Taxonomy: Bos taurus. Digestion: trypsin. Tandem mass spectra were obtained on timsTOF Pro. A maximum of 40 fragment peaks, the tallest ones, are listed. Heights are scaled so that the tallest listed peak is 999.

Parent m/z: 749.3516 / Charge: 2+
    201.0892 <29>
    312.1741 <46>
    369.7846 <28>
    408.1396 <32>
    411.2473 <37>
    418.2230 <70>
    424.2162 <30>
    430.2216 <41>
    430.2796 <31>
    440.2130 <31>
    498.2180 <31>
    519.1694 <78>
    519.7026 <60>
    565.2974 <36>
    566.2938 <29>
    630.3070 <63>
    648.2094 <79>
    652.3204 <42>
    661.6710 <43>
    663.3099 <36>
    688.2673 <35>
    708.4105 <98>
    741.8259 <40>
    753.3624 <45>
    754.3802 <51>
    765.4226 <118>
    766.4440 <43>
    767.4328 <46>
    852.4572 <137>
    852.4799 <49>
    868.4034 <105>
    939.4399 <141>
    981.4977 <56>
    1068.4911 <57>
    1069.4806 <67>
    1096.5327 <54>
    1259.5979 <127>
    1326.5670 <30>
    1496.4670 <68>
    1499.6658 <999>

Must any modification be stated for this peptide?
No, nothing to report.

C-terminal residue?
K, that is, lysine.

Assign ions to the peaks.
418.2230 -> y4, 565.2974 -> y5 +F, 652.3204 -> y6 +S, 868.4034 -> y8 +DT, 939.4399 -> y9 +A, 1068.4911 -> y10 +E, 663.3099 -> y13 2+ +SGL, 430.2216 -> b5, 630.3070 -> b7 +EA

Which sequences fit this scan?
1) ATSGLEADTSFPSSK	near certain

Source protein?
Leucine zipper protein 1 (A0AAA9S794), residues 583 to 597; the same sequence is also encoded elsewhere (other genes: 1).

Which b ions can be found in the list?
b5 and b7.

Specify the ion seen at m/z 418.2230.
The m/z 418.2230 peak is y4, meaning the last 4 residues (PSSK), charge 1+.